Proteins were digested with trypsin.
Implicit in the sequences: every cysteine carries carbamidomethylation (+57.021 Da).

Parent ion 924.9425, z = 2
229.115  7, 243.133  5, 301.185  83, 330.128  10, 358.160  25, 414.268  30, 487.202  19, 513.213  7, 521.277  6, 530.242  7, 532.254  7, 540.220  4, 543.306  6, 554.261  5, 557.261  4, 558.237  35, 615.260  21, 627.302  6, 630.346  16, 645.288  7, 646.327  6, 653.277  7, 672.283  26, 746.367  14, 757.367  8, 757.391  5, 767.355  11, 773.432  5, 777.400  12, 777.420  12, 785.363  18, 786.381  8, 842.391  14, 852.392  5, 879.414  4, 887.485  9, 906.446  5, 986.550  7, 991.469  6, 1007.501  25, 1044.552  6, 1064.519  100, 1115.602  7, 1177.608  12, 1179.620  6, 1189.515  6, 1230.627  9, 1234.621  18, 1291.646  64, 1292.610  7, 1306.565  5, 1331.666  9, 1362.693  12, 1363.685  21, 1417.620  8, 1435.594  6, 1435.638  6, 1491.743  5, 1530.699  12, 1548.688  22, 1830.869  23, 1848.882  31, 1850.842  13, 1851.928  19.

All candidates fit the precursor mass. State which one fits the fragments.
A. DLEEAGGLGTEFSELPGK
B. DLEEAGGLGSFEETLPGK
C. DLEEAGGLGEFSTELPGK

Option A: DLEEAGGLGTEFSELPGK.

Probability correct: 99%
Labelled peaks:
b2 229.12
internal LE 243.13
y3 301.19
internal EEA 330.13
b3 358.16
y4 414.27
b4 487.20
a5 530.24
b5-18 540.22
y5 543.31
b5 558.24
b6 615.26
y6 630.35
y13^2+ 646.33
b7 672.28
y15^2+ 746.37
a8 757.37
b8-18 767.36
y7 777.42
b8 785.36
b9 842.39
y8 906.45
y9 1007.50
y10 1064.52
y11 1177.61
y12 1234.62
y13 1291.65
b13 1306.57
y14 1362.69
b14-18 1417.62
b14 1435.64
y15 1491.74
b15-18 1530.70
b15 1548.69
precursor 1848.88